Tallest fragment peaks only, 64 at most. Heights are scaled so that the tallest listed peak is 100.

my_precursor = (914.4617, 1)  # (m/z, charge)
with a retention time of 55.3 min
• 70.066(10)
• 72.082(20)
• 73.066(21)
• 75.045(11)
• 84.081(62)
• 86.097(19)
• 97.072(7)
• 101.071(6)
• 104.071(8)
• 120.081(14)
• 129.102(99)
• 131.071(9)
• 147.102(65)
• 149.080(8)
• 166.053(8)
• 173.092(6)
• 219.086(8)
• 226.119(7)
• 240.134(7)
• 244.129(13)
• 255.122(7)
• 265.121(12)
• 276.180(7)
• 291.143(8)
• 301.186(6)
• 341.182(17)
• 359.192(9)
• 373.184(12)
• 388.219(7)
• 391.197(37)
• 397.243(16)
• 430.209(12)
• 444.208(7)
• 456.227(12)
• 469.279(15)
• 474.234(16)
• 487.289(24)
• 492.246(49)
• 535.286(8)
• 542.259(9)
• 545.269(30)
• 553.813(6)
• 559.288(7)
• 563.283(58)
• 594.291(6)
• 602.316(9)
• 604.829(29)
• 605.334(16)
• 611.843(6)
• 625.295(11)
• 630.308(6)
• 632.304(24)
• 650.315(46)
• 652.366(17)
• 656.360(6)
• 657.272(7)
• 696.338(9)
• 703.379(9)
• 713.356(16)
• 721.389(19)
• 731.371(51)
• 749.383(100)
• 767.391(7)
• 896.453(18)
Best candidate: FDKTASVF - high, 99%
Modified residues: none
Elemental formula: C43H63N9O13
Monoisotopic mass: 913.4545 Da
Precursor error: -0.1 ppm
Bond coverage: 7 of 7
Protein match: THO complex subunit 3 (THOC3, Q96J01)
Protein positions: 75-82
Measured neutral mass: 913.454 Da
Order not shown by the fragments: none
Peak identities:
• 70.066(10) <unknown>
• 72.082(20) <imm(V)>
• 73.066(21) <unknown>
• 75.045(11) <unknown>
• 84.081(62) <imm(K-17)>
• 86.097(19) <unknown>
• 97.072(7) <unknown>
• 101.071(6) <unknown>
• 104.071(8) <unknown>
• 120.081(14) <imm(F)>
• 129.102(99) <unknown>
• 131.071(9) <unknown>
• 147.102(65) <unknown>
• 149.080(8) <unknown>
• 166.053(8) <unknown>
• 173.092(6) <int TA>
• 219.086(8) <unknown>
• 226.119(7) <unknown>
• 240.134(7) <unknown>
• 244.129(13) <int DK>
• 255.122(7) <unknown>
• 265.121(12) <unknown>
• 276.180(7) <unknown>
• 291.143(8) <unknown>
• 301.186(6) <int KTA>
• 341.182(17) <unknown>
• 359.192(9) <int TASV>
• 373.184(12) <unknown>
• 388.219(7) <int KTAS>
• 391.197(37) <b3>
• 397.243(16) <unknown>
• 430.209(12) <unknown>
• 444.208(7) <unknown>
• 456.227(12) <unknown>
• 469.279(15) <unknown>
• 474.234(16) <b4-18>
• 487.289(24) <unknown>
• 492.246(49) <b4>
• 535.286(8) <a5>
• 542.259(9) <unknown>
• 545.269(30) <b5-18>
• 553.813(6) <unknown>
• 559.288(7) <unknown>
• 563.283(58) <b5>
• 594.291(6) <unknown>
• 602.316(9) <unknown>
• 604.829(29) <unknown>
• 605.334(16) <unknown>
• 611.843(6) <unknown>
• 625.295(11) <unknown>
• 630.308(6) <unknown>
• 632.304(24) <b6-18>
• 650.315(46) <b6>
• 652.366(17) <y6>
• 656.360(6) <unknown>
• 657.272(7) <unknown>
• 696.338(9) <unknown>
• 703.379(9) <unknown>
• 713.356(16) <unknown>
• 721.389(19) <a7>
• 731.371(51) <b7-18>
• 749.383(100) <b7>
• 767.391(7) <y7>
• 896.453(18) <precursor-18>

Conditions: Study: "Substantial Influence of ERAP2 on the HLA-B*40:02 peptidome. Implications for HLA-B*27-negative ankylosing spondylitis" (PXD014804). Origin (species): Homo sapiens. Experimental condition: strain: HMy2.C1R transfected with HLA-B*40:02; material: B lymphoblastoid cells; extract: HLA class I-bound peptides (W6/32 immunoaffinity, acid elution). Digestion protocol: none (no protease). Instrument and fragmentation method: Q Exactive, HCD.